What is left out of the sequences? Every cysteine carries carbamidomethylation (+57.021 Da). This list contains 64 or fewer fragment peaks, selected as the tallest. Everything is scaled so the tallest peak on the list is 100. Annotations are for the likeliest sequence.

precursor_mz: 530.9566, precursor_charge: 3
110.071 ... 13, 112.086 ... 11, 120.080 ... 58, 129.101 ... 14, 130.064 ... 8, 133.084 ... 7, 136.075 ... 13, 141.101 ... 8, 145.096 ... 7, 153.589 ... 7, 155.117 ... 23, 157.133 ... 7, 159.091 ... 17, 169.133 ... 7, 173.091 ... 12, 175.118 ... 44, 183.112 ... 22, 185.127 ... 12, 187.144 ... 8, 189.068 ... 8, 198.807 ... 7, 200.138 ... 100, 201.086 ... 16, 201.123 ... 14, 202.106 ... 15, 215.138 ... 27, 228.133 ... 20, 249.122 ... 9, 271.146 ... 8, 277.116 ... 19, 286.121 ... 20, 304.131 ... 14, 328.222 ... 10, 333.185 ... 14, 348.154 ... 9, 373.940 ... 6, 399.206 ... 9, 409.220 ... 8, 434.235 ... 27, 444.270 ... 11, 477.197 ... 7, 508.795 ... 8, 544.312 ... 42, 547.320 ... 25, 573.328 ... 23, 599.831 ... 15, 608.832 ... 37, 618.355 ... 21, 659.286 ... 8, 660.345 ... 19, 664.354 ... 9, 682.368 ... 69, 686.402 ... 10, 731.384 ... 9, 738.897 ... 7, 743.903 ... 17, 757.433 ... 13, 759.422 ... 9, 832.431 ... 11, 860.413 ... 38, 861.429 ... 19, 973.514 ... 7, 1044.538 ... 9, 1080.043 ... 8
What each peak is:
- a(2), 200.138
- y(12)++, 682.368
- immonium F, 120.080
- y(1), 175.118
- y(10)++, 544.312
- y(11)++, 608.832
- b(2), 228.133
- y(11)-H2O++, 599.831
- y(7)-NH3, 757.433
- immonium R-NH3, 112.086
- y(8)++, 444.270
- int(FEA), 348.154
- y(9)++, 508.795
- int(FEAE), 477.197
Possible sequences:
1. NLFEAELALTGTRR (prob. 0.75)
2. RNLFEAELALTGTR (prob. 0.15)
Another sequence also explains some of the peaks.

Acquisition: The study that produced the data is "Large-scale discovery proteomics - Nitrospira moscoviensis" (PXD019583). Species sampled: Nitrospira moscoviensis. The sample: run type: fraction series; strain: M-1; genome: NZ_CP011801.1; material: cells; medium: NOB mineral salts medium with nitrite; setting: membrane bioreactor, steady state; extract: soluble protein fraction, high pH reversed-phase fractionated; fraction: high pH fraction 8. For digestion, trypsin was used. Instrument | Q Exactive.